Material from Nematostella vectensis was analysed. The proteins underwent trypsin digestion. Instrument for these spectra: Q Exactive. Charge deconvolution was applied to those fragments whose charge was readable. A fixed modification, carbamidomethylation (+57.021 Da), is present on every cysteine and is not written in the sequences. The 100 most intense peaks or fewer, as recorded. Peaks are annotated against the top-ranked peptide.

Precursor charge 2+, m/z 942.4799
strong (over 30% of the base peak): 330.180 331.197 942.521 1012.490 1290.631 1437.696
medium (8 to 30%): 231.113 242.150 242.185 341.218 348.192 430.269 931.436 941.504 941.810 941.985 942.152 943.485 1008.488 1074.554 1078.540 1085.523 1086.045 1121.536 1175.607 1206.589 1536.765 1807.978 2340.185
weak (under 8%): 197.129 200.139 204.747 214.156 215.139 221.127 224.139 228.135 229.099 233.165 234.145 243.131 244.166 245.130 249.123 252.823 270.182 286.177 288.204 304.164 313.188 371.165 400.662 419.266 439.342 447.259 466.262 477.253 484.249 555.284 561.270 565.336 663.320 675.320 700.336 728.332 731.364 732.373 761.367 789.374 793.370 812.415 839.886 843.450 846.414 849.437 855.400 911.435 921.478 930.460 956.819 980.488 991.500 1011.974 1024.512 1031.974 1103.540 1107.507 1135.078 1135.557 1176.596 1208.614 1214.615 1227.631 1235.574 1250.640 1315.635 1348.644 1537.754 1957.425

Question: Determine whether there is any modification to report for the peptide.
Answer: The answer is no.

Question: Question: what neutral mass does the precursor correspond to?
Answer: Mass (neutral) 1882.945 Da, computed as (m/z − 1.00728) × 2.

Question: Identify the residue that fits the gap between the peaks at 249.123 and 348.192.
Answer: The residue matching the gap of 99.069 is valine (V), residue mass 99.068.

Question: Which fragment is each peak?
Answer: y3 331.197 | b3-H2O 330.180 | y12 1290.631 | y13 1437.696 | y4 430.269 | b2-H2O 231.113 | b3 348.192 | y10 1074.554 | y11 1175.607 | y14 1536.765 | y2 234.145 | a4 419.266 | b2 249.123 | a2 221.127 | b4 447.259 | y3-H2O 313.188

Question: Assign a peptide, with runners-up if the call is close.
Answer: FTVVFDTGSSNLWVPSK - 99%

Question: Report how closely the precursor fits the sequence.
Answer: That is an error of -0.7 ppm, since the calculated m/z is 942.4805.

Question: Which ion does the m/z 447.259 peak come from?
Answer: The signal at m/z 447.259 corresponds to b4, namely the first 4 residues (FTVV), charge 1+.

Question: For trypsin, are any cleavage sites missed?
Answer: None.